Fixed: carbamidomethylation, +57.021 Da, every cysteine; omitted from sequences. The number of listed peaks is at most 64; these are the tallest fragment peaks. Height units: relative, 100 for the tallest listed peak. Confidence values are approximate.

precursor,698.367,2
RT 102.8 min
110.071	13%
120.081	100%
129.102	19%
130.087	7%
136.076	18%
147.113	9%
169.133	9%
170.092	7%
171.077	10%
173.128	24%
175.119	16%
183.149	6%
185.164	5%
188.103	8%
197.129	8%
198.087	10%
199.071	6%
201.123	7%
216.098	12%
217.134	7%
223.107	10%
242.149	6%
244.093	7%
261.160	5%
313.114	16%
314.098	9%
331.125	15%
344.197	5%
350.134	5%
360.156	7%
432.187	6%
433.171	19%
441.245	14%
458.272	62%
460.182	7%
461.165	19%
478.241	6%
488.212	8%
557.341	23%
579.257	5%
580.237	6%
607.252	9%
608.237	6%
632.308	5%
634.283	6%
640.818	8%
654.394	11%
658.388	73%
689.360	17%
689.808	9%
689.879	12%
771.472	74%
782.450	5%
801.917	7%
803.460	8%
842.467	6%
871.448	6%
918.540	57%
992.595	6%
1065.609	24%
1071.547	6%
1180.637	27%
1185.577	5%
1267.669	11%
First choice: QSDFFLTVPVSR
Confidence in the match: very strong, 99%
Modifications: none
Elemental formula: C64H98N16O19
Calculated monoisotopic mass: 1394.7194 Da
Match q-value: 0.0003
From protein: Retinol-binding protein 3 (RBP3, P12661)
Neutral mass: 1394.719 Da
Specificity: one end was not made by the enzyme
Order not fixed by the main ion series: P9-S11
Marked peaks: y1 175.119 | y4 458.272 | y5 557.341 | y6 658.388 | y7 771.472 | y8 918.540 | y9 1065.609 | y10 1180.637 | y11 1267.669 | b2 216.098 | b3 331.125 | y3-NH3 344.197 | y4-NH3 441.245 | b2-H2O 198.087 | b2-NH3 199.071 | b3-H2O 313.114 | b3-NH3 314.098 | b4-H2O 460.182 | b4-NH3 461.165 | b5-H2O 607.252 | b5-NH3 608.237 | a2 188.103 | parent-H2O(2+) 689.360 | VP-CO internal 169.133 | TV-CO internal 173.128 | VP internal 197.129 | TV internal 201.123 | FL internal 261.160 | SDF internal 350.134 | Imm-F 120.081

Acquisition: Origin (species): Bos taurus. Conditions of this sample: material: rod outer segment membranes. enzyme=trypsin. Run on Orbitrap Exploris 480, fragmented with HCD.